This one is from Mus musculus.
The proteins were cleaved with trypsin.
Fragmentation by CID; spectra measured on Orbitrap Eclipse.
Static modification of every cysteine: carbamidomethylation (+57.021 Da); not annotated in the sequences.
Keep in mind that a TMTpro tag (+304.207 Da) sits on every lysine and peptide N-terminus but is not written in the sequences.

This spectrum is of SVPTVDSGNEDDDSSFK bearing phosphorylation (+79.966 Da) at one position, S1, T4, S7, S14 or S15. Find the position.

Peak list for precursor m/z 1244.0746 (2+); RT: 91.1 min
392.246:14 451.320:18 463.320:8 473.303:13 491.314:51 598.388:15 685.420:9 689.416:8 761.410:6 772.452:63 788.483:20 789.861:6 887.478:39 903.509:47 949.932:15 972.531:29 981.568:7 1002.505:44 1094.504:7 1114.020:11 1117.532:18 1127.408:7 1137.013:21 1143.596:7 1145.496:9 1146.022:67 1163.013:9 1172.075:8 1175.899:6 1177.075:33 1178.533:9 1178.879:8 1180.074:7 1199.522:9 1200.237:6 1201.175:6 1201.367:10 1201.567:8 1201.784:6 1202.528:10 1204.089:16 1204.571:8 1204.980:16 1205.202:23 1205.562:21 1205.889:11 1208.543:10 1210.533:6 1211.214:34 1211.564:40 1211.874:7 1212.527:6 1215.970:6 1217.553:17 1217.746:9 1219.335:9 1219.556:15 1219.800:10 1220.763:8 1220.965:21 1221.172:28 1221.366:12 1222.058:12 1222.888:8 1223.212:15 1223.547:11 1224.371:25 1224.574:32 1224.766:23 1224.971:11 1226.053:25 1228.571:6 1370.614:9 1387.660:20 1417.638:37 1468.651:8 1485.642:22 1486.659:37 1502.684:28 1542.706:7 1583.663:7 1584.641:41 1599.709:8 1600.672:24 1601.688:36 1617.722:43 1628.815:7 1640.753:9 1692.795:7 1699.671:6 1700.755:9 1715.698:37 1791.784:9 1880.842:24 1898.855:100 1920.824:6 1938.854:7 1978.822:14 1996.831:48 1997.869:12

The ions b(5) at 788.483, b(6) at 903.509 and y(11) at 1584.641 fit S7 and not T4. The ions b(2) at 491.314, b(6) at 903.509 and y(15) at 1996.831 fit S7 and not S1. The fragment evidence, y(4) at 772.452, y(5) at 887.478 and y(6) at 1002.505, agrees with S7 but not with S14. Site: S7. Peptide: SVPTVDS[Phospho]GNEDDDSSFK.

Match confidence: firm
Fragment matches: y(1) = 451.320, y(2) = 598.388, y(3) = 685.420, y(4) = 772.452, y(5) = 887.478, y(6) = 1002.505, y(7) = 1117.532, y(10) = 1417.638, y(11) = 1584.641, y(12) = 1699.671, y(15) = 1996.831, b(1) = 392.246, b(2) = 491.314, b(4) = 689.416, b(5) = 788.483, b(6) = 903.509, b(10) = 1370.614, b(11) = 1485.642, b(12) = 1600.672, b(13) = 1715.698, y(8)-H2O = 1228.571, y(11)-H3PO4 = 1486.659, y(12)-H3PO4 = 1601.688, y(13)-H3PO4 = 1700.755, y(15)-H3PO4 = 1898.855, y(15)-H2O = 1978.822, y(15)-H3PO4++ = 949.932, b(2)-H2O = 473.303, b(7)-H3PO4 = 972.531, b(9)-H3PO4 = 1143.596, b(11)-H3PO4 = 1387.660, b(12)-H3PO4 = 1502.684, b(13)-H3PO4 = 1617.722, b(15)-H3PO4 = 1791.784, b(16)-H3PO4 = 1938.854, a(2) = 463.320